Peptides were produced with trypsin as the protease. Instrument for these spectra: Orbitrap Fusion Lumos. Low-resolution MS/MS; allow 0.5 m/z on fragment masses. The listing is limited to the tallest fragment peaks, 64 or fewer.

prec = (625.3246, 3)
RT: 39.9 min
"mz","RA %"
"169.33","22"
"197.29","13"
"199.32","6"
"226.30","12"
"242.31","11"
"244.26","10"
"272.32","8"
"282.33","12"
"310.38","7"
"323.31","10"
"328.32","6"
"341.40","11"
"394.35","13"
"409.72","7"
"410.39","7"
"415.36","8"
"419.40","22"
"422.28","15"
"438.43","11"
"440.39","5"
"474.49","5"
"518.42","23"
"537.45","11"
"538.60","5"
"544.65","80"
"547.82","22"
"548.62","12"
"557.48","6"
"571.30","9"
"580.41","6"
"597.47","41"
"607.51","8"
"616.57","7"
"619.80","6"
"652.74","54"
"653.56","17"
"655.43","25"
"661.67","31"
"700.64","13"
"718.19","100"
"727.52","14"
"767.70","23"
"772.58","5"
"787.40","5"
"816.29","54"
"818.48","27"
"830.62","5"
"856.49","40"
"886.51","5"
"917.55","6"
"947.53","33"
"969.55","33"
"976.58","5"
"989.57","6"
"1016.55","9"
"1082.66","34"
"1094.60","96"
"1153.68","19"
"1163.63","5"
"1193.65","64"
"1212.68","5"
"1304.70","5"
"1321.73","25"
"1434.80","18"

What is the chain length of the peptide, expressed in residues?
It contains 15 residues.

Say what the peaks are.
272.32 y2 +PR, 419.40 y3 +F, 518.42 y4 +V, 655.43 y5 +H, 328.32 y5^2, 818.48 y6 +Y, 409.72 y6^2, 947.53 y7 +E, 474.49 y7^2, 1094.60 y8 +F, 547.82 y8^2, 1193.65 y9 +V, 597.47 y9^2, 1321.73 y10 +Q, 661.67 y10^2, 1434.80 y11 +L, 718.19 y11^2, 767.70 y12^2 +V, 816.29 y13^2 +P, 544.65 y13^3, 244.26 b2 +EN, 440.39 b4 +PV, 341.40 b6^2 +LQ, 1304.70 y10-NH3, 422.28 b4-H2O

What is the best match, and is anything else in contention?
1) ENPVLQVFEYHVFPR, firm

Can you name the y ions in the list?
y2, y3, y4, y5, y6, y7, y8, y9, y10, y11, y12 and y13.

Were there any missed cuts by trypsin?
No missed sites.

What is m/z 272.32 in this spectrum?
Identity of m/z 272.32: y2 - the last 2 residues (PR), charge 1+.

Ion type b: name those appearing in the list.
b2, b4 and b6.